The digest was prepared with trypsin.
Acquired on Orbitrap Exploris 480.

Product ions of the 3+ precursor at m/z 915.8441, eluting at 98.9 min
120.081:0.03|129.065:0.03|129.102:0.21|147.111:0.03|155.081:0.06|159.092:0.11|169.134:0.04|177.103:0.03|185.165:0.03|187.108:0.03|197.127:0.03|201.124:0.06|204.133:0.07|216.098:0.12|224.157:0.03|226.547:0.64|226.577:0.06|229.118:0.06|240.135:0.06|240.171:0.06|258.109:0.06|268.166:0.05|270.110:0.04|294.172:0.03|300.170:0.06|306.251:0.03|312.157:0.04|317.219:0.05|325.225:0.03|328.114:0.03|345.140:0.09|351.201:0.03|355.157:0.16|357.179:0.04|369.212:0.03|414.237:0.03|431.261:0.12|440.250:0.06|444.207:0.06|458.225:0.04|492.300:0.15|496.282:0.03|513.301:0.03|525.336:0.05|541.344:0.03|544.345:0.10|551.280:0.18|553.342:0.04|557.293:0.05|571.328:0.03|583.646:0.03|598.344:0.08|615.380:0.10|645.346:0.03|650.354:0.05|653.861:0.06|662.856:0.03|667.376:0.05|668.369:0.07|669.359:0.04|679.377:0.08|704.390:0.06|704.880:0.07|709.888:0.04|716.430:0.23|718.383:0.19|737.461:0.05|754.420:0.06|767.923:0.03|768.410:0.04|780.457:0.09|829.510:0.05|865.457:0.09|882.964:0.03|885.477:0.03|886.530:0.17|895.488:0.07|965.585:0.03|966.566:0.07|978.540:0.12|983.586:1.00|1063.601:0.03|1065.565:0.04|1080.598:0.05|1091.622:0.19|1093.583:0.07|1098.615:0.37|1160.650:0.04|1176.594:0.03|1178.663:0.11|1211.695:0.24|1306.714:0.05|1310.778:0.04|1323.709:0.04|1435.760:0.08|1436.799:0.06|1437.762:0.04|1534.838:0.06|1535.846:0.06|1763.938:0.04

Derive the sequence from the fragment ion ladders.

Given a precursor m/z of 915.8441 and a charge of 3+, the neutral mass equals 2744.510 Da.

With water plus a proton (19.018) as the starting point, the y ladder from the C-terminus reads:
y1 147.111: +128.093 = K
y2 204.133: +57.022 = G
y3 317.219: +113.086 = L/I
y4 431.261: +114.042 = N
y5 544.345: +113.084 = L/I
y6 615.380: +71.035 = A
y7 716.430: +101.050 = T
y8 829.510: +113.080 = L/I
y9 886.530: +57.020 = G
y10 983.586: +97.056 = P
y11 1098.615: +115.029 = D
y12 1211.695: +113.080 = L/I
y13 1310.778: +99.083 = V
Gap from the last y ion to MH+: 1434.74 = a stretch that the mass alone does not identify

b series, reading in from the N-terminus, initial value a proton (1.007):
b ion 240.135: +239.128 = a stretch that the mass alone does not identify
b ion 355.157: +115.022 = D
b ion 551.280: +196.123 = maybe P + V; order not shown
b ion 679.377: +128.097 = K
b ion 865.457: +186.080 = W
b ion 978.540: +113.083 = L/I
b ion 1091.622: +113.082 = L/I
b ion 1178.663: +87.041 = S
b ion 1306.714: +128.051 = Q
b ion 1435.760: +129.046 = E
b ion 1534.838: +99.078 = V

These singly charged ions give only part of the sequence: [239.128]D[196.123]KWLLSQEVLDPGLTALNLGK. Each L may be isoleucine.

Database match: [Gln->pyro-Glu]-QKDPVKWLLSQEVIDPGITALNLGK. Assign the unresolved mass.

- [Gln->pyro-Glu]-QK: calculated 239.127, observed 239.128
- PV: calculated 196.121, observed 196.123
Peptide mass: 2744.511 Da (calculated).

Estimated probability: 99%
Assignments: y1 = 147.111, y2 = 204.133, y3 = 317.219, y4 = 431.261, y5 = 544.345, y6 = 615.380, y7 = 716.430, y8 = 829.510, y9 = 886.530, y10 = 983.586, y10^2 = 492.300, y11 = 1098.615, y12 = 1211.695, y13 = 1310.778, b2 = 240.135, b3 = 355.157, b5 = 551.280, b6 = 679.377, b7 = 865.457, b8 = 978.540, b9 = 1091.622, b10 = 1178.663, b11 = 1306.714, b11^2 = 653.861, b12 = 1435.760, b12^2 = 718.383, b13 = 1534.838, b13^2 = 767.923, y1-H2O = 129.102, y2-NH3 = 187.108, y4-NH3 = 414.237, y10-H2O = 965.585, y10-NH3 = 966.566, y11-H2O = 1080.598, b10-H2O = 1160.650, b11-NH3^2 = 645.346, int PG = 155.081, int PV-CO = 169.134, int PV = 197.127, int LS = 201.124, int SQ = 216.098, int EV = 229.118, int QE = 258.109, int PGI = 268.166, int DPG = 270.110, int WL = 300.170, int DPV = 312.157, int PVK = 325.225, int SQE = 345.140, int QEV = 357.179, int PGIT = 369.212, int KDPV = 440.250, int SQEV = 444.207, int LSQE = 458.225, Imm-W = 159.092, b13 isotope = 1535.846